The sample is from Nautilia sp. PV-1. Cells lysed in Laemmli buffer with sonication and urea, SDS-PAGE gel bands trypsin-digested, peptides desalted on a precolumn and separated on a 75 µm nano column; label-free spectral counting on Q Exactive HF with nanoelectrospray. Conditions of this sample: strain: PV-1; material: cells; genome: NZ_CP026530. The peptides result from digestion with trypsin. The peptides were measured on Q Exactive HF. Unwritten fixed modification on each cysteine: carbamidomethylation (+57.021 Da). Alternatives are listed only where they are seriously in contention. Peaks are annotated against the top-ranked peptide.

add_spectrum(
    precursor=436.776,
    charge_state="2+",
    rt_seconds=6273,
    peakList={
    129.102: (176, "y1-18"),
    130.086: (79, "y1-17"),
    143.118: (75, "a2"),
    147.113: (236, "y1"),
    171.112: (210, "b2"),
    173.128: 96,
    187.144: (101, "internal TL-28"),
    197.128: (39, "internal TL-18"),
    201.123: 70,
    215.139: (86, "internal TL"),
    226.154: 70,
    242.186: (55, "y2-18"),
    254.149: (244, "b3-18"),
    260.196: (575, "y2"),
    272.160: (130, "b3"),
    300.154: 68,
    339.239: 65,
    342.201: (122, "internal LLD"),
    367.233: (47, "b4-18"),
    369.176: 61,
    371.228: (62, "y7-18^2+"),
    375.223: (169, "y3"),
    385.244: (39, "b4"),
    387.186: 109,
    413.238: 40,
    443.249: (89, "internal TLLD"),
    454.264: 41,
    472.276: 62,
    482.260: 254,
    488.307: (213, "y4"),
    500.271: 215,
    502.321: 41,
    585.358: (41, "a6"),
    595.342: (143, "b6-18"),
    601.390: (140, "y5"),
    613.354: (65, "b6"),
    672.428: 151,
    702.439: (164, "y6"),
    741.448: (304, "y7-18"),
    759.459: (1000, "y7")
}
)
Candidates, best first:
- IGTLLDIK | almost certain
Modifications: none; Chemical formula: C40H73N9O12; Calculated mass: 871.5379 Da; Intensity explained: 77%; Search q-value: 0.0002; Protein match: DNA-directed RNA polymerase subunit beta' (rpoC, B9L7J7); Residues: 127-134; Precursor neutral mass: 871.537 Da; Residues whose order the peaks leave open: none